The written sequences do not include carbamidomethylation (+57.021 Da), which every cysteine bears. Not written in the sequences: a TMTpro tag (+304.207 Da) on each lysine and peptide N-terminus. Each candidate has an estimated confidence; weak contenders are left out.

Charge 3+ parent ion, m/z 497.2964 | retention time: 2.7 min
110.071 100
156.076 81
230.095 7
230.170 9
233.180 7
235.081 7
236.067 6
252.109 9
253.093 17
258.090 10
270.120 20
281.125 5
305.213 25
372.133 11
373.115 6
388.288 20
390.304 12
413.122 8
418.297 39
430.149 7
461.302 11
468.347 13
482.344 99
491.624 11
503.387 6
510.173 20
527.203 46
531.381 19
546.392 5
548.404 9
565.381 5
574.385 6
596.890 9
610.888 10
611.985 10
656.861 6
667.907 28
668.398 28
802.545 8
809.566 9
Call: IIKPCNH
Confidence: 0.99
Lower-ranked matches: none close
Error: -3.9 ppm | Share of listed intensity explained: 77% | Cleavages seen: 6 of 6 | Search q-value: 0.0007 | Precursor neutral mass: 1488.867 Da | Order not fixed by the main ion series: none
Peaks accounted for: 110.071 (immonium H), 156.076 (y1), 230.095 (PC-CO internal), 252.109 (y2-H2O), 253.093 (y2-NH3), 258.090 (PC internal), 270.120 (y2), 305.213 (intact tag), 372.133 (PCN internal), 390.304 (a1), 413.122 (y3-NH3), 418.297 (b1), 430.149 (y3), 482.344 (b3^2), 491.624 (precursor-NH3^3), 503.387 (a2), 510.173 (y4-NH3), 527.203 (y4), 531.381 (b2), 546.392 (IK internal), 610.888 (b5^2), 667.907 (b6^2)

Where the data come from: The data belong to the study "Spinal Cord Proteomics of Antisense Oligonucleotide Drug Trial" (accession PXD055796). Sampled organism(s): Homo sapiens. The peptides come from proteins digested with trypsin. MS instrument: Orbitrap Astral | fragmentation: HCD.